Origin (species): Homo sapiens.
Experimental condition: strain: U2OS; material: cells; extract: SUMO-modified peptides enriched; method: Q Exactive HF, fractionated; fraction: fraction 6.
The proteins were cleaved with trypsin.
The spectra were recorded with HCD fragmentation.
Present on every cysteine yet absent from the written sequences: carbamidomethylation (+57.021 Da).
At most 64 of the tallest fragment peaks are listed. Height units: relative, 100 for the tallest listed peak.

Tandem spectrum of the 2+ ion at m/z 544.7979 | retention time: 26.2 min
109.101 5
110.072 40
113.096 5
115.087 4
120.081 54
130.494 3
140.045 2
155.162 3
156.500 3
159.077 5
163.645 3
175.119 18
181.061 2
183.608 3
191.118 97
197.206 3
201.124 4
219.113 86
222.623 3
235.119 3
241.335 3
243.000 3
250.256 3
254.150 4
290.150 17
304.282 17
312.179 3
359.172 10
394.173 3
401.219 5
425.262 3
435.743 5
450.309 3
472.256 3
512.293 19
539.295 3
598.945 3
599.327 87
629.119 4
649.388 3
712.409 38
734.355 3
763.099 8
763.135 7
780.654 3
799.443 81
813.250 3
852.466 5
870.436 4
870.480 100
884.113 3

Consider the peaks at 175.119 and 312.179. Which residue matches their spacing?
The gap is 137.060, which matches histidine (H), residue mass 137.059.

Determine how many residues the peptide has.
10 residues long.

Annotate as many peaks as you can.
mz,ion
175.12,y1
312.18,y2
425.26,y3
512.29,y4
599.33,y5
712.41,y6
799.44,y7
870.48,y8
435.74,y8^2+
219.11,b2
290.15,b3
852.47,y8-H2O
359.17,b4-H2O
472.26,b5-H2O
191.12,a2
159.08,internal AS
201.12,internal SL
110.07,H immonium
120.08,F immonium

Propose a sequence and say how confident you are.
- AFASLSSLHR [99%]

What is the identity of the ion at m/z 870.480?
m/z 870.480 = y8; the last 8 residues (ASLSSLHR), charge 1+.

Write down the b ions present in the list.
b2 and b3.